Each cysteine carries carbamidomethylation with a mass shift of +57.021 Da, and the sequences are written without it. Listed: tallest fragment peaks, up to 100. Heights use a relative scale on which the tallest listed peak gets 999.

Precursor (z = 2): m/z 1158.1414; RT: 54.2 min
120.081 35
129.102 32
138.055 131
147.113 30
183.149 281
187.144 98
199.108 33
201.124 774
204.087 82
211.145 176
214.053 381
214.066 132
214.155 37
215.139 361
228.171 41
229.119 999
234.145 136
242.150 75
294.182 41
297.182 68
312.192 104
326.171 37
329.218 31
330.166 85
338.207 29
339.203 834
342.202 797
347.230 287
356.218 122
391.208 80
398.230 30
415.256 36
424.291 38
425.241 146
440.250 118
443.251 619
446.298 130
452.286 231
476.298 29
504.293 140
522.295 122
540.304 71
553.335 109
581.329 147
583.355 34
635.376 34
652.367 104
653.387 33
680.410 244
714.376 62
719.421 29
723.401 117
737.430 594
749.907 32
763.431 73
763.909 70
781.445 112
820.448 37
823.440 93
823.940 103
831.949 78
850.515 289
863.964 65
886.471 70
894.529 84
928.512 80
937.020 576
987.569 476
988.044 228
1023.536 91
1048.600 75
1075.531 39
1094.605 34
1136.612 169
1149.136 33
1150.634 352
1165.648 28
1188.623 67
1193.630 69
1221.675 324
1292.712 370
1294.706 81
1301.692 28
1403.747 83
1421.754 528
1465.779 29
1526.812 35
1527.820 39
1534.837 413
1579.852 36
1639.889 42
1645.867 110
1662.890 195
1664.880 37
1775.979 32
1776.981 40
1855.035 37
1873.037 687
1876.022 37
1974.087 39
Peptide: DILTPIQIEAAYHLGPHVISK
Estimated confidence: 99%
Alternative assignments: nothing close
Modifications: none
Formula: C107H171N27O30
Intensity explained: 81%
Bond coverage: 19 of 20
Protein's organism: Homo sapiens
Precursor neutral mass: 2314.268 Da
Order not shown by the fragments: D1-I2
Fragment annotation: y1-H2O = 129.102 | y1 = 147.113 | internal PI-CO = 183.149 | internal LT-CO = 187.144 | internal TP = 199.108 | a2 = 201.124 | internal PI = 211.145 | internal IQ-CO = 214.155 | internal LT = 215.139 | b2 = 229.119 | y2 = 234.145 | internal IQ = 242.150 | internal LTP-H2O = 294.182 | internal LTP = 312.192 | y3-H2O = 329.218 | internal PIQ = 339.203 | b3 = 342.202 | y3 = 347.230 | internal GPHV = 391.208 | a4 = 415.256 | b4-H2O = 425.241 | internal TPIQ = 440.250 | b4 = 443.251 | y4 = 446.298 | internal PIQI = 452.286 | b5-H2O = 522.295 | b5 = 540.304 | internal PIQIE = 581.329 | y5 = 583.355 | b6-H2O = 635.376 | internal PIQIEA = 652.367 | b6 = 653.387 | y6 = 680.410 | y7-H2O = 719.421 | y7 = 737.430 | b7-H2O = 763.431 | b7 = 781.445 | y15-NH3++ = 823.440 | y15-NH3++ M+1 = 823.940 | y15++ = 831.949 | y8 = 850.515 | b8 = 894.529 | y17-NH3++ = 928.512 | y17++ = 937.020 | y9 = 987.569 | b10 = 1094.605 | precursor-H2O++ = 1149.136 | y10 = 1150.634 | b11 = 1165.648 | y11 = 1221.675 | y12 = 1292.712 | y13-H2O = 1403.747 | y13 = 1421.754 | b13 = 1465.779 | y14 = 1534.837 | y15-NH3 = 1645.867 | y15 = 1662.890 | y16 = 1775.979 | y16 M+1 = 1776.981 | y17-H2O = 1855.035 | y17 = 1873.037 | y18 = 1974.087

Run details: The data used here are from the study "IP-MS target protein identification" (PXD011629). Sample details: material: SDS-PAGE gel band of immunoprecipitate; treatment: immunoprecipitation with monoclonal antibody; extract: antibody pull-down, in-gel digest. The peptides come from proteins digested with trypsin. Which fragmentation method? HCD.